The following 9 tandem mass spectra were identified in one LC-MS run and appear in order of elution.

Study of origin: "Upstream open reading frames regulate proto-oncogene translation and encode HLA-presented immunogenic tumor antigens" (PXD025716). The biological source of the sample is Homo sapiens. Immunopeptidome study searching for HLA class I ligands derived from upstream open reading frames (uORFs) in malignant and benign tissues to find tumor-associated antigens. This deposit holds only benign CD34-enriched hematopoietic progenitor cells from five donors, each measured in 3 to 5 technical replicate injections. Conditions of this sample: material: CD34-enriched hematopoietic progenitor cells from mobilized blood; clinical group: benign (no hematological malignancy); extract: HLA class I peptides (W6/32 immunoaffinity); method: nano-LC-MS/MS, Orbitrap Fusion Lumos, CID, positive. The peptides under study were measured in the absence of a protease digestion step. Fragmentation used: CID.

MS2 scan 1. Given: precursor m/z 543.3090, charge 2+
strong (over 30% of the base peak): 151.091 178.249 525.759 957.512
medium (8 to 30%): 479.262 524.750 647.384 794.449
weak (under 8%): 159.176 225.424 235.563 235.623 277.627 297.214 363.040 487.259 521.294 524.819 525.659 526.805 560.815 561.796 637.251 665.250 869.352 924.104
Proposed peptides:
1. KYFSGVTKR (fairly confident, 90%)
Modified residues: none; Theoretical neutral mass: 1084.6029 Da; Residues the ladder does not order: S4-R9
What each peak is: y8 (957.512), y7 (794.449), y6 (647.384), y8++ (479.262)

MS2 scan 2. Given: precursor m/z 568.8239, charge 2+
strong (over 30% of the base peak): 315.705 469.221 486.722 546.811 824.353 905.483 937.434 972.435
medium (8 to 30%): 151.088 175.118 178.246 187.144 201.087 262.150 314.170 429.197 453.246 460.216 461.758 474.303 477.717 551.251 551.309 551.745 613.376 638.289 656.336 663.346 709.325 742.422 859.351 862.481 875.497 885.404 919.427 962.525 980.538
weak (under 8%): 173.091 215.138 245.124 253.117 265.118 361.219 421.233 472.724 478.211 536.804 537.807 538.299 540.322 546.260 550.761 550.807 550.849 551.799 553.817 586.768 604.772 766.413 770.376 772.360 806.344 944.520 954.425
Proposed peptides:
1. TLYERIVSR (confident, 99%)
Modified residues: none; Theoretical neutral mass: 1135.6350 Da; Residues the ladder does not order: T1-L2, Y3-E4
What each peak is: y7-NH3 (905.483), y5++ (315.705), a2 (187.144), y4 (474.303), y6-NH3 (742.422), b7 (875.497), b8 (962.525), b5 (663.346), y5-NH3 (613.376), y7-NH3++ (453.246), y7++ (461.758), y1 (175.118), y2 (262.150), b8-H2O (944.520), y3 (361.219), y2-NH3 (245.124), b2 (215.138)
Probably mixed in: AEIDARNDSF, 2+, precursor 569.26. Ions: b2 (201.087), y2 (253.117), b3 (314.170), b4 (429.197), y5 (638.289), b6 (656.336), y6 (709.325), b7 (770.376), y7 (824.353), b8 (885.404), y8 (937.434), b9 (972.435)

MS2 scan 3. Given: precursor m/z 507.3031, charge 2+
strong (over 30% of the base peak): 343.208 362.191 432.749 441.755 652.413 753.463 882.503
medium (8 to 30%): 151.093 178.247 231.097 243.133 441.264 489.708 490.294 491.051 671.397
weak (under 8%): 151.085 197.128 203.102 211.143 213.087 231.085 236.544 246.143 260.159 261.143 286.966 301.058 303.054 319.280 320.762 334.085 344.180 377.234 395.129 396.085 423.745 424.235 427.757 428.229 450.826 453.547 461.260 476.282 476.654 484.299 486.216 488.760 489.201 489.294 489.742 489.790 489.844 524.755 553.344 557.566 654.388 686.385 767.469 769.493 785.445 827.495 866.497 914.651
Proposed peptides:
1. SVRPLVTEL (confident, 99%)
Modified residues: none; Theoretical neutral mass: 1012.5917 Da; Residues the ladder does not order: S1-V2, P4-L5
What each peak is: b6 (652.413), b8++ (441.755), y3 (362.191), b8-H2O++ (432.749), b8 (882.503), b7 (753.463), b3 (343.208), y6 (671.397), TE internal (231.097), y2-H2O (243.133), y7 (827.495), y2 (261.143), b5 (553.344), y4 (461.260), y3-H2O (344.180), b7++ (377.234), PL internal (211.143), TE-CO internal (203.102), TE-H2O internal (213.087)

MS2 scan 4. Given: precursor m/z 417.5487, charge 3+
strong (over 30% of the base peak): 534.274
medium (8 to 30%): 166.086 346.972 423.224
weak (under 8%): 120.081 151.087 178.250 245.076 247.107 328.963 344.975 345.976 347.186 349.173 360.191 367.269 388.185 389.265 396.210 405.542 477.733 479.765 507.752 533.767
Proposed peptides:
1. EYLSRHWLF (fairly confident, 90%)
Modified residues: none; Theoretical neutral mass: 1249.6244 Da; Residues the ladder does not order: E1-Y2, S4-L8
What each peak is: b8-H2O++ (534.274), y6++ (423.224), y1 (166.086), b3-H2O (388.185), y7++ (479.765), imm(F) (120.081), b7-H2O++ (477.733)

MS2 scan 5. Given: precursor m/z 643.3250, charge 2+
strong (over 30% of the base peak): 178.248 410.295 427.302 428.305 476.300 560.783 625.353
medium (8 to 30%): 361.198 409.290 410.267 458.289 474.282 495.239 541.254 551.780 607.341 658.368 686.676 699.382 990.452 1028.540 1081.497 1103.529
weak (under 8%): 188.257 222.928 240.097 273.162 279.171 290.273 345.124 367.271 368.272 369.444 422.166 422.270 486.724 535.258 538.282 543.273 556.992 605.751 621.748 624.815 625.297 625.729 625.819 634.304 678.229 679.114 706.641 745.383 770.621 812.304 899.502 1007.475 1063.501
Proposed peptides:
1. QEESLRTYLF (confident, 99%)
Modified residues: none; Theoretical neutral mass: 1284.6350 Da; Residues the ladder does not order: Q1-E2, S4-L5, T7-Y8
What each peak is: b9++ (560.783), b8-NH3 (990.452), b9-H2O++ (551.780), b9-NH3 (1103.529), b8-H2O++ (495.239), y8 (1028.540), y5 (699.382), b8 (1007.475), y7 (899.502), b2-H2O (240.097), y2 (279.171), y4 (543.273)

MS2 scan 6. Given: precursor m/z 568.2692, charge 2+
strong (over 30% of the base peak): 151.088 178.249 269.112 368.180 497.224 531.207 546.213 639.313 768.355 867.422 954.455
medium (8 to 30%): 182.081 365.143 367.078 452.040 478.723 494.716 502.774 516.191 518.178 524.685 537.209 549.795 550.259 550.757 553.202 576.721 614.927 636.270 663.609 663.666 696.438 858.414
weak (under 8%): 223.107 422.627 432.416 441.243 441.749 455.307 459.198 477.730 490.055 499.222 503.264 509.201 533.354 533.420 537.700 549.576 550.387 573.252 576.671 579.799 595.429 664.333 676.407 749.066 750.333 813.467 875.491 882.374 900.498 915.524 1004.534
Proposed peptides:
1. QYYALEVSY (confident, 98%)
Modified residues: none; Theoretical neutral mass: 1134.5233 Da; Residues the ladder does not order: Q1-L5
What each peak is: b7 (867.422), b6 (768.355), b8 (954.455), y3 (368.180), y2 (269.112), b5 (639.313), y4 (497.224), y1 (182.081), b4-NH3 (509.201)

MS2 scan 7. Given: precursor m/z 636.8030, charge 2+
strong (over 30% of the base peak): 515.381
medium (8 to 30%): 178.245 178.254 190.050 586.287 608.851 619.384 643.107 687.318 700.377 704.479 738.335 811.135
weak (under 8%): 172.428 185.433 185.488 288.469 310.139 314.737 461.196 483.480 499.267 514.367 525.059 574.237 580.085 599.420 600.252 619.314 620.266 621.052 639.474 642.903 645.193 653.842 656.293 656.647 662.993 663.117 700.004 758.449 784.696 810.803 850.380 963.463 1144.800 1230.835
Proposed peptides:
1. SEIDELYIQY (fairly confident, 90%)
Modified residues: none; Theoretical neutral mass: 1271.5921 Da; Residues the ladder does not order: S1-E5, Q9-Y10
What each peak is: b6 (687.318), y4 (586.287), b7 (850.380), b8 (963.463), b5 (574.237), y2 (310.139)

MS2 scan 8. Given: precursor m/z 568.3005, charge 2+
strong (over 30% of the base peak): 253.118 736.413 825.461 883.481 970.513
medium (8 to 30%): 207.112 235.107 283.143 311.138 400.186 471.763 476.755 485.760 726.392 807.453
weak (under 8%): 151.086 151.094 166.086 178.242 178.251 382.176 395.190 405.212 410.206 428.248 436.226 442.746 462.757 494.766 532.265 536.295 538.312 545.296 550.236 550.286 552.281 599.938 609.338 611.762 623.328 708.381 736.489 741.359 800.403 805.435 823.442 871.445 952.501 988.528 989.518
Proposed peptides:
1. FYVRGLFSF (confident, 99%)
Modified residues: none; Theoretical neutral mass: 1134.5862 Da; Residues the ladder does not order: R4-G5
What each peak is: b7 (883.481), b6 (736.413), y7 (825.461), b8 (970.513), y2 (253.118), a2 (283.143), y3 (400.186), b2 (311.138), b8++ (485.760), y6 (726.392), y2-H2O (235.107), b8-H2O++ (476.755), y7-H2O (807.453), y1 (166.086), y3-H2O (382.176), b8-H2O (952.501), b3 (410.206), y8 (988.528), GLFS internal (405.212), y5-H2O (552.281), y6-H2O (708.381), b5 (623.328), y8++ (494.766)

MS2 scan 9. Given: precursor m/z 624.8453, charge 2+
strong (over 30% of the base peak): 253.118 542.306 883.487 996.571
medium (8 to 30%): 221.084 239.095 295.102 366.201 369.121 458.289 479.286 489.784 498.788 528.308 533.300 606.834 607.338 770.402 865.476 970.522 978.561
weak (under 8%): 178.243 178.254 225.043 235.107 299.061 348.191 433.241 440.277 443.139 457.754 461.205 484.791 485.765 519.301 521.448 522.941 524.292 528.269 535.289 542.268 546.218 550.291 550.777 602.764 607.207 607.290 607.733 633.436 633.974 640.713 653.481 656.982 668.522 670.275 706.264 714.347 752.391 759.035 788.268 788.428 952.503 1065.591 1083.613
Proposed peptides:
1. EEIREILLSF (confident, 99%)
Modified residues: none; Theoretical neutral mass: 1247.6762 Da; Residues the ladder does not order: E1-I6
What each peak is: b8 (996.571), y2 (253.118), b9++ (542.306), b7 (883.487), b8-H2O (978.561), b9-H2O++ (533.300), b6 (770.402), b7-H2O (865.476), y3 (366.201), y4 (479.286), b8++ (498.788), b8-H2O++ (489.784), b6-H2O (752.391), b9-H2O (1065.591), y3-H2O (348.191), b7-H2O++ (433.241), y2-H2O (235.107)